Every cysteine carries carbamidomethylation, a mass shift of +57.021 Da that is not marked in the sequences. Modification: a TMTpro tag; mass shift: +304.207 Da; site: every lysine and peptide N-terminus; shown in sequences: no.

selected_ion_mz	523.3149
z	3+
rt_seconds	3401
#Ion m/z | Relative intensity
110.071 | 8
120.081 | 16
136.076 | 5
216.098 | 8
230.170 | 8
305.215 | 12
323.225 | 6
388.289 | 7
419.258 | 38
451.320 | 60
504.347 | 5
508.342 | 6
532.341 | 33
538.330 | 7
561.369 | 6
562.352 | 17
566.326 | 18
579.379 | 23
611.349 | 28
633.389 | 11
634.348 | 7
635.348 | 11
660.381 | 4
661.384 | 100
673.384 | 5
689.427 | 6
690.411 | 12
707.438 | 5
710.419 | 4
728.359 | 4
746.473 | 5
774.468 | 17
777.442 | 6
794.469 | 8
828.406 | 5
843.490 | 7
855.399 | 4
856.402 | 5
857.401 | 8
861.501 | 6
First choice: NLEISQQK, confident, 99%
Monoisotopic mass: 1566.9227 Da; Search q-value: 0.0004; Organism: Rattus norvegicus; Residues the ladder does not order: none
Fragment annotation:
internal SQ: 216.098
whole tag: 305.215
b1: 419.258
y1: 451.320
a2: 504.347
b2: 532.341
y2-H2O: 561.369
y2-NH3: 562.352
y2: 579.379
a3: 633.389
b3: 661.384
y3-H2O: 689.427
y3-NH3: 690.411
y3: 707.438
a4: 746.473
b4: 774.468
y4-NH3: 777.442
y4: 794.469
b5-H2O: 843.490
b5: 861.501

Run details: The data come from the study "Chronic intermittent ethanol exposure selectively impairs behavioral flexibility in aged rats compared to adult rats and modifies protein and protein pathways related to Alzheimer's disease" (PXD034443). The biological material was derived from Rattus norvegicus. Experimental condition: material: hippocampus; time: young adult (8 weeks old at start); tmt mix: ethanol gavage and water gavage rats; fraction: 4. Peptides were produced with trypsin as the protease. The mass spectrometer used for acquisition was Q Exactive HF.